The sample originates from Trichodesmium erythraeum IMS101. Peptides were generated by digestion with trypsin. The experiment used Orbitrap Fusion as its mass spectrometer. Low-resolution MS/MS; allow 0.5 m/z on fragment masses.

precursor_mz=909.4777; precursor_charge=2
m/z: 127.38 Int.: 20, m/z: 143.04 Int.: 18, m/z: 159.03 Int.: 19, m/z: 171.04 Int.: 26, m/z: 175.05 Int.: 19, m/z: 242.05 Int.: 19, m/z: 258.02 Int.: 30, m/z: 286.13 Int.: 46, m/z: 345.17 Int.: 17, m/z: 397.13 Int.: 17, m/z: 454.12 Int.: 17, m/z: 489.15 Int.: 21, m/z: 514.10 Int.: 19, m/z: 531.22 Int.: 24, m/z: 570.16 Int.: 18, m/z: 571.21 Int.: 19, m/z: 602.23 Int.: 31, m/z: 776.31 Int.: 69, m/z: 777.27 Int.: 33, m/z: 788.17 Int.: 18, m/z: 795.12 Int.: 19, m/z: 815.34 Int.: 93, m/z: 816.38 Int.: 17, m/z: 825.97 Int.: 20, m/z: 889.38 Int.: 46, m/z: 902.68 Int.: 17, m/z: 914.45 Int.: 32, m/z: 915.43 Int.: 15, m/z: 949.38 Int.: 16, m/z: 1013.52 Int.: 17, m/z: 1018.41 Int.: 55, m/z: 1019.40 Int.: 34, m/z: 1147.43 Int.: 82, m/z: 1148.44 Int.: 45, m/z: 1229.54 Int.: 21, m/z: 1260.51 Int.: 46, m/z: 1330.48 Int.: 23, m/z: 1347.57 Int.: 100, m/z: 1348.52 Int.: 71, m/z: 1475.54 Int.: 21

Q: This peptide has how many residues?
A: A total of 16 residues.

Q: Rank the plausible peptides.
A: {"AVATQSLEELC[Propionamide]INSIR": 0.90}

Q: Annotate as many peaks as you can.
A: 143.04: a2, 171.04: b2, 175.05: y1, 242.05: b3, 454.12: b5-NH3, 489.15: y4, 602.23: y5, 776.31: y6, 777.27: y6+i, 815.34: y14-H2O^2, 889.38: y7, 1018.41: y8, 1019.40: y8+i, 1147.43: y9, 1148.44: y9+i, 1260.51: y10, 1330.48: y11-NH3, 1347.57: y11, 1348.52: y11+i, 1475.54: y12